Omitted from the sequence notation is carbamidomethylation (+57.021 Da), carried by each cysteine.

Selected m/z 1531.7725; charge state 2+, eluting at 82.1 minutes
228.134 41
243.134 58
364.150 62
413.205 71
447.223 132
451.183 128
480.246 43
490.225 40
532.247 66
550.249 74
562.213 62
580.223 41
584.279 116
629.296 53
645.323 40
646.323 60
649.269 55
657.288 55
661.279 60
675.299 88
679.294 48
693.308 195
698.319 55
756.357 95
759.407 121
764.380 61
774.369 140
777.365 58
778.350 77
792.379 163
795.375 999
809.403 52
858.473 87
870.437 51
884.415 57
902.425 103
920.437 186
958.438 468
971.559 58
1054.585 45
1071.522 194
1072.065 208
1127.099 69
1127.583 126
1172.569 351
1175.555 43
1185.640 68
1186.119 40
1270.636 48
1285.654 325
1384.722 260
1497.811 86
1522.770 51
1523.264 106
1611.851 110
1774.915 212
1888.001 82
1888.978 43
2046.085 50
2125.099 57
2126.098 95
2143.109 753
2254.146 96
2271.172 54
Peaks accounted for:
447.22	y4
584.28	y5 +H
698.32	y6 +N
795.38	y7 +P
958.44	y8 +Y
1071.52	y9 +L
1172.57	y10 +T
1285.65	y11 +L
1384.72	y12 +V
1497.81	y13 +I
1611.85	y14 +N
1774.92	y15 +Y
1888.00	y16 +I
2046.09	y18 +GT
2143.11	y19 +P
1072.07	y19++
2271.17	y20 +Q
243.13	b2 +LE
693.31	b6
792.38	b7 +V
920.44	b8 +Q
1175.56	b11 +PGT
777.37	y7-H2O
778.35	y7-NH3
2125.10	y19-H2O
2126.10	y19-NH3
2254.15	y20-NH3
1127.10	y20-H2O++
1127.58	y20-NH3++
413.21	b4-H2O
675.30	b6-H2O
774.37	b7-H2O
902.43	b8-H2O
1270.64	b12-H2O
764.38	a7
1522.77	prec-H2O++
1523.26	prec-NH3++
228.13	internal-VQ
364.15	internal-TFD
451.18	internal-STFD
646.32	internal-PGTIYN
649.27	internal-PNHGQD
Sequences that fit:
1. LESTFDVQPGTIYNIVLTLYPNHGQDK (99%)
Modified residues: none
Molecular formula: C139H212N34O44
Monoisotopic mass: 3061.5397 Da
Precursor error: -3.0 ppm
Bond coverage: 18 of 26
Protein's organism: Psylliodes chrysocephalus

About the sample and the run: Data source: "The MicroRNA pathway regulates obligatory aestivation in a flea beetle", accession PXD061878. The analysed material came from Psylliodes chrysocephalus. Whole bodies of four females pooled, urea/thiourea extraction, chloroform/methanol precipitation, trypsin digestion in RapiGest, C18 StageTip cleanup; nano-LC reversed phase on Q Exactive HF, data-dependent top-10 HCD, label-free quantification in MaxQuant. Enzyme: trypsin. Note that fragmentation was by HCD.